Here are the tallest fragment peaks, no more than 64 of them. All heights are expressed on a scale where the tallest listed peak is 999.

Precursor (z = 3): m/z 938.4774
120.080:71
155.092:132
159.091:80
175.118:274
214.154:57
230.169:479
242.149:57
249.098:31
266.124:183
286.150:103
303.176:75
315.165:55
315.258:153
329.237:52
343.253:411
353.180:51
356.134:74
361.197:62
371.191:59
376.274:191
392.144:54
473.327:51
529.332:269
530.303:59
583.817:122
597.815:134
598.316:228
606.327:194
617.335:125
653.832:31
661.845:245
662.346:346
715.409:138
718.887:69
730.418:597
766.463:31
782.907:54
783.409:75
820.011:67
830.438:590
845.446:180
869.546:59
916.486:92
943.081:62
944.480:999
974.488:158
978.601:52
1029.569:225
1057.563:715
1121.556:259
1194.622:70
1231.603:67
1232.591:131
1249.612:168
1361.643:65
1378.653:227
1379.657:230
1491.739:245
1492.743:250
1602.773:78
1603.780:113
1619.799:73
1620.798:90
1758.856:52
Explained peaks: 175.12 (y1 +R) | 303.18 (y2 +Q) | 530.30 (y4 +NI) | 617.34 (y5 +S) | 730.42 (y6 +L) | 845.45 (y7 +D) | 974.49 (y8 +E) | 1121.56 (y9 +F) | 1249.61 (y10 +Q) | 1378.65 (y11 +E) | 1491.74 (y12 +L) | 1619.80 (y13 +Q) | 343.25 (b1 +(tmt)-L) | 529.33 (b2 +W) | 715.41 (b3 +W) | 830.44 (b4 +D) | 944.48 (b5 +N) | 1057.56 (b6 +L) | 1194.62 (b7 +H) | 597.82 (b7^2+) | 661.85 (b8^2+ +Q) | 782.91 (b10^2+ +LE) | 286.15 (y2-17) | 1231.60 (y10-18) | 1232.59 (y10-17) | 1602.77 (y13-17) | 315.26 (a1) | 916.49 (a5) | 1029.57 (a6) | 214.15 (int QL-28) | 242.15 (int QL) | 266.12 (int HQ) | 315.17 (int LSN) | 353.18 (int QLE-18) | 371.19 (int QLE) | 392.14 (int FED) | 120.08 (imm(F)) | 159.09 (imm(W)) | 230.17 (whole tag) | 662.35 (b8^2+ isotope) | 783.41 (b10^2+ isotope) | 1379.66 (y11 isotope) | 1492.74 (y12 isotope) | 1603.78 (y13-17 isotope) | 1620.80 (y13 isotope)
Likeliest peptide: (tmt)-LWWDNLHQLEQFEDLSNIQR (prob. 0.99)
Mods: a TMT 6/10/11-plex tag on the N-terminus | Molecular formula: C125[13C]4H190N33[15N]O37 | Calculated mass: 2812.4136 Da | Intensity explained: 85% | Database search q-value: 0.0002 | Measured neutral mass: 2812.410 Da | Order not shown by the fragments: N17-I18

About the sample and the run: The sample comes from Drosophila melanogaster. Peptides were generated by digestion with trypsin. Instrument: Orbitrap Fusion, HCD.